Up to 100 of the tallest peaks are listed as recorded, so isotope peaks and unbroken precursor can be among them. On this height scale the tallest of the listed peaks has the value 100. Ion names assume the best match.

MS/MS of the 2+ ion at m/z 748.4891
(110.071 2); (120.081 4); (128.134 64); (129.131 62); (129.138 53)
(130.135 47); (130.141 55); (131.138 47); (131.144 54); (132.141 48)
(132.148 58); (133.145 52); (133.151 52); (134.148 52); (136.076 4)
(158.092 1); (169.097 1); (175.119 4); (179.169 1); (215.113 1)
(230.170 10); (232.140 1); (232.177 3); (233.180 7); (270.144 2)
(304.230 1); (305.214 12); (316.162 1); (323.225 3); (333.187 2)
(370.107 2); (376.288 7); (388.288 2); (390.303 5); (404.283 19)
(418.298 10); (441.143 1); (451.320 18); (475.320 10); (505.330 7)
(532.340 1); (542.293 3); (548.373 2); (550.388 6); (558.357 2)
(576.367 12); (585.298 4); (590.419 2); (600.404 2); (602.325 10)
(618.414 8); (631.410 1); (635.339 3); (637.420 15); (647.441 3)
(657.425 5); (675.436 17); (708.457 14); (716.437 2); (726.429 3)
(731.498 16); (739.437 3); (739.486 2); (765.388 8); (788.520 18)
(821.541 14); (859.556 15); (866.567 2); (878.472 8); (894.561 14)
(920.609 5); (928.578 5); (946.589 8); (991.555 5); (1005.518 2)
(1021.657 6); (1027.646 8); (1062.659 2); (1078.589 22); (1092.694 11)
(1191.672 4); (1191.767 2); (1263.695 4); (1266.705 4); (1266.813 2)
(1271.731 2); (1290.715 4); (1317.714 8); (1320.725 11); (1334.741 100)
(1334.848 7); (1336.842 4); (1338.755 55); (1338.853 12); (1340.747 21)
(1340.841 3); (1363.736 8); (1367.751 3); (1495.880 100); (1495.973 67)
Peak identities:
128.134	reporter ion
129.131	reporter ion
129.138	reporter ion
130.135	reporter ion
130.141	reporter ion
131.138	reporter ion
131.144	reporter ion
132.141	reporter ion
132.148	reporter ion
133.145	reporter ion
133.151	reporter ion
134.148	reporter ion
305.214	cleaved tag
376.288	a1+
404.283	b1+
451.320	y1+
475.320	b2+
548.373	a3+
550.388	y2+
558.357	b3-H2O+
576.367	b3+
637.420	y3+
647.441	a4+
657.425	b4-H2O+
675.436	b4+
708.457	y4+
739.486	precursor-H2O++
788.520	b5+
821.541	y5+
859.556	b6+
920.609	y6+
928.578	b7-H2O+
946.589	b7+
1021.657	y7+
1027.646	b8-H2O+
1092.694	y8+
1495.973	precursor+
Best candidate: [TMTpro]-VATVLASVK[TMTpro]
ID confidence: confident
Elemental formula: C56[13C]14H124N12[15N]4O18; Mass error: +0.4 ppm; Intensity explained: 63%; Bond coverage: 8 of 8; Protein: Caskin-1 (Caskin1, Q8VHK2); Protein positions: 1041-1049; Protein's organism: Rattus norvegicus; Measured neutral mass: 1494.964 Da
Another precursor seems to contribute: [TMTpro]-LSILYPATTGR [z=2] - y1+ 175.119, y2+ 232.140, y3+ 333.187, b2+ 505.330, y6+ 602.325, b3+ 618.414, b4+ 731.498, y7+ 765.388, y8+ 878.472, b5+ 894.561, y9+ 991.555, y10+ 1078.589

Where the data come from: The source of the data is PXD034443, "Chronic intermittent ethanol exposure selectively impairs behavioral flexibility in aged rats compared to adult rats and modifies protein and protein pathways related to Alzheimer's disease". The origin of the sample is Rattus norvegicus. Sample conditions: material: hippocampus; time: aged (70 weeks old at start); tmt mix: ethanol gavage and water gavage rats; fraction: 22. Protein cleavage by trypsin. Acquisition was done on Q Exactive HF.